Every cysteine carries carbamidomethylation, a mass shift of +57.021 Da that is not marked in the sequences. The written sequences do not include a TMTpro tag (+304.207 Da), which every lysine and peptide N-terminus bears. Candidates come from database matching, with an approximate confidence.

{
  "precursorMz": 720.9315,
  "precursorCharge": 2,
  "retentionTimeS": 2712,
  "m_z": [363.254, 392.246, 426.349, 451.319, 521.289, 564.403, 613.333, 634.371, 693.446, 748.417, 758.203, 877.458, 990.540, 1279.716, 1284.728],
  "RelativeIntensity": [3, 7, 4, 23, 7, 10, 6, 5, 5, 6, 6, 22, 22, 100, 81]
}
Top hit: SELNEIK
Estimated confidence: 0.95
Monoisotopic mass: 1439.8481 Da
Share of listed intensity explained: 35%
Backbone bonds with an ion: 6 of 6
From protein: Peptidyl-prolyl cis-trans isomerase G (PPIG, Q13427)
Protein positions: 386-392
Protein's organism: Homo sapiens
Peak identities: y1 at 451.319; b5 at 877.458; b6 at 990.540; y2 at 564.403; b2 at 521.289; b1 at 392.246; b4 at 748.417; b3 at 634.371; y3 at 693.446

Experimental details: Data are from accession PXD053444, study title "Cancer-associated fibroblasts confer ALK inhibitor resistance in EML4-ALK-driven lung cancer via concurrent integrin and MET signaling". Organism: Homo sapiens. Sample conditions: run type: fraction series; extract: whole proteome (no phospho-enrichment); tmt channels: vehicle (DMSO) or ALK inhibitor (AL1), monoculture or coculture with fibroblasts, 4 replicates each; fraction: 11. Enzyme used for proteolysis: trypsin. For these measurements the instrument was Q Exactive.